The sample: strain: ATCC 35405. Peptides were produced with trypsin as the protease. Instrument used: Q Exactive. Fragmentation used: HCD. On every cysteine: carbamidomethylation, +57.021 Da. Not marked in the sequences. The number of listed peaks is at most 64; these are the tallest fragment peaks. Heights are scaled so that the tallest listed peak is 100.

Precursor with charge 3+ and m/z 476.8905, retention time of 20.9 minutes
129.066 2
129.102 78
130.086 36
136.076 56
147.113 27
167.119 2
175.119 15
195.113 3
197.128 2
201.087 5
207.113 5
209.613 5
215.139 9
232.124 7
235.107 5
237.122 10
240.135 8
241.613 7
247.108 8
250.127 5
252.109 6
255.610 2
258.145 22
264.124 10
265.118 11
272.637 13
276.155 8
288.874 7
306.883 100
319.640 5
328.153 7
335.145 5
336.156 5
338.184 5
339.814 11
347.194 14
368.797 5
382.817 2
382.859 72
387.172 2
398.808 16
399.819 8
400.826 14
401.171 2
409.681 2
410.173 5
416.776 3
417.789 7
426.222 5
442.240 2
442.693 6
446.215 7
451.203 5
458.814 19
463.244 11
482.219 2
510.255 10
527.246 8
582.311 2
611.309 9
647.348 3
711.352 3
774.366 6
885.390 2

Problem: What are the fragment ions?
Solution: 147.113 is y1 +K; 276.155 is y2 +E; 347.194 is y3 +A; 510.255 is y4 +Y; 611.309 is y5 +T; 774.366 is y6 +Y; 527.246 is b4; 264.124 is b4++; 328.153 is b5++ +Q; 409.681 is b6++ +Y; 129.102 is y1-H2O; 130.086 is y1-NH3; 258.145 is y2-H2O; 885.390 is y7-NH3; 463.244 is b4-CH4SO; 255.610 is b4-NH3++; 319.640 is b5-NH3++; 401.171 is b6-NH3++; 451.203 is b7-H2O++; 336.156 is internal-TYA; 136.076 is Imm-Y

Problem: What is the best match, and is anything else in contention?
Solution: KM[+15.9949]NHQYTYAEK
Certainty: high

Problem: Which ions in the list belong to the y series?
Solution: y1, y2, y3, y4, y5 and y6.

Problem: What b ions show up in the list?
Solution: b4, b5 and b6.

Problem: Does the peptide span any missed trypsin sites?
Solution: The missed-cleavage count is 1, with no cut after K1.

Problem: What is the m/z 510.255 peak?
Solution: The peak at m/z 510.255 is assigned to y4, which represents the last 4 residues (YAEK), charge 1+.